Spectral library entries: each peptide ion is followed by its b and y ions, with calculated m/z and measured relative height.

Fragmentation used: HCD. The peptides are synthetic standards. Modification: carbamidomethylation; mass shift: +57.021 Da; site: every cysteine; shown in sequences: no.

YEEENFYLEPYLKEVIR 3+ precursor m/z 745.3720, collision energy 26
175.1190=30 (y1); 288.2030=10 (y2); 293.1132=490 (b2); 387.2714=10 (y3); 422.1558=130 (b3);
509.3082=310 (y8(2+)); 516.3140=30 (y4); 551.1984=60 (b4); 573.8295=110 (y9(2+)); 630.3715=190 (y10(2+));
644.4090=30 (y5); 665.2413=30 (b5); 711.9032=450 (y11(2+)); 757.4930=30 (y6); 785.4374=220 (y12(2+));
812.3098=40 (b6); 842.4589=300 (y13(2+)); 906.9802=280 (y14(2+)); 971.5015=999 (y15(2+)); 975.3730=20 (b7);
1017.6091=210 (y8); 1036.0227=200 (y16(2+)); 1146.6517=70 (y9); 1217.4998=10 (b9); 1259.7358=40 (y10);
1422.7991=20 (y11)

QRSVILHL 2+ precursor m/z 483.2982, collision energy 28
132.1019=21 (y1); 269.1608=375 (y2); 382.2449=62 (y3); 417.7509=500 (b7(2+)); 471.2674=21 (b4);
584.3515=208 (b5); 681.4294=21 (y6); 697.4355=999 (b6)

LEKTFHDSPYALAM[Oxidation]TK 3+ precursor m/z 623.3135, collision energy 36
147.1128=200 (y1); 243.1339=549 (b2); 248.1605=559 (y2); 378.7056=60 (b6(2+)); 395.1959=519 (y3);
436.2191=350 (b7(2+)); 455.7388=310 (y8(2+)); 466.2330=769 (y4); 472.2766=90 (b4); 479.7351=220 (b8(2+));
528.2615=140 (b9(2+)); 579.3171=529 (y5); 625.2977=290 (y11(2+)); 645.3117=160 (b11(2+)); 650.3542=999 (y6);
756.4039=60 (b6); 813.4175=659 (y7); 871.4308=50 (b7); 910.4703=509 (y8); 958.4629=250 (b8);
997.5023=230 (y9); 1112.5293=150 (y10); 1249.5881=60 (y11); 1289.6161=70 (b11)

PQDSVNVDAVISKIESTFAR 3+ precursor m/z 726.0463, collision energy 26
226.1186=500 (b2); 661.3774=166 (y12(2+)); 710.3468=333 (y6); 823.4308=333 (y7); 825.4465=333 (y15(2+));
918.4967=166 (y17(2+)); 976.0102=999 (y18(2+)); 1038.5579=166 (y9); 1040.0394=166 (y19(2+))

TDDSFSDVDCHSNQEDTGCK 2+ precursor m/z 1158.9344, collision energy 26
465.2126=749 (y4); 580.2396=250 (y5); 768.2682=250 (b7); 867.3367=250 (b8); 876.3334=500 (y15(2+));
982.3636=250 (b9); 993.3836=999 (y17(2+)); 1038.4156=500 (y9); 1050.8971=999 (y18(2+)); 1335.5052=500 (y11);
1450.5322=250 (y12)

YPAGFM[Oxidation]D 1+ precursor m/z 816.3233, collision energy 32
261.1234=569 (b2); 281.0802=789 (y2); 332.1605=330 (b3); 389.1819=390 (b4); 428.1486=250 (y3);
485.1701=180 (y4); 536.2504=450 (b5); 556.2072=90 (y5); 653.2599=999 (y6); 683.2858=150 (b6)

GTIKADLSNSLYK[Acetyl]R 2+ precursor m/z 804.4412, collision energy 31
159.0764=20 (b2); 175.1190=90 (y1); 345.2245=50 (y2); 400.2554=40 (b4); 471.2926=150 (b5);
508.2878=90 (y3); 586.3195=110 (b6); 621.3719=40 (y4); 668.8646=460 (y11(2+)); 699.4036=40 (b7);
708.4039=110 (y5); 725.4066=80 (y12(2+)); 775.9305=10 (y13(2+)); 786.4356=40 (b8); 822.4468=160 (y6);
909.4789=430 (y7); 1022.5629=390 (y8); 1100.5946=10 (b11); 1137.5898=619 (y9); 1208.6270=999 (y10);
1336.7219=250 (y11)

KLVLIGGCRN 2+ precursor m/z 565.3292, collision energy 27
133.0608=100 (y1); 242.1863=200 (b2); 341.2547=250 (b3); 449.1925=40 (y3); 454.3388=290 (b4);
499.3024=100 (b9(2+)); 506.2140=100 (y4); 563.2355=999 (y5); 567.4229=370 (b5); 624.4443=40 (b6);
676.3195=569 (y6); 789.4036=659 (y7); 888.4720=719 (y8); 1001.5561=360 (y9)

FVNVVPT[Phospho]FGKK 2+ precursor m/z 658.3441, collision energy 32
147.1128=90 (y1); 247.1441=549 (b2); 275.2078=30 (y2); 332.2292=50 (y3); 361.1870=999 (b3);
379.1859=30 (y6(2+)); 428.7201=20 (y7(2+)); 460.2554=529 (b4); 479.2976=180 (y4); 535.2757=40 (y9(2+));
559.3239=90 (b5); 757.3644=549 (y6); 856.4329=430 (y7); 955.5012=140 (y8); 1069.5442=350 (y9);
1168.6125=20 (y10)

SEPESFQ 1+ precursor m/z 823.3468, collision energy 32
147.0764=430 (y1); 217.0819=100 (b2); 294.1448=210 (y2); 314.1347=629 (b3); 381.1768=130 (y3);
530.2093=90 (b5); 607.2722=999 (y5); 677.2777=50 (b6)

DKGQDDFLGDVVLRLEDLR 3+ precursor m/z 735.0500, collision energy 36
175.1190=120 (y1); 244.1292=120 (b2); 288.2030=999 (y2); 301.1506=30 (b3); 403.2299=40 (y3);
429.2092=10 (b4); 544.2361=20 (b5); 556.8430=140 (y9(2+)); 642.8671=50 (y11(2+)); 645.3566=20 (y5);
659.2631=10 (b6); 699.4092=40 (y12(2+)); 772.9434=150 (y13(2+)); 830.4568=140 (y14(2+)); 887.9703=160 (y15(2+));
900.9600=30 (b16(2+)); 951.9996=50 (y16(2+)); 958.4734=40 (b17(2+)); 980.5104=400 (y17(2+))

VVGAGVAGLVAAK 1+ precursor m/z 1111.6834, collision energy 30
147.1128=60 (y1); 218.1499=100 (y2); 256.1656=50 (b3); 289.1870=200 (y3); 327.2027=120 (b4);
384.2242=450 (b5); 388.2554=470 (y4); 483.2926=320 (b6); 501.3395=170 (y5); 554.3297=270 (b7);
558.3610=679 (y6); 611.3511=360 (b8); 629.3981=639 (y7); 724.4352=999 (b9); 728.4665=80 (y8);
785.4880=230 (y9); 823.5036=500 (b10); 856.5251=70 (y10); 894.5407=220 (b11); 913.5466=509 (y11);
965.5778=140 (b12); 1012.6149=50 (y12)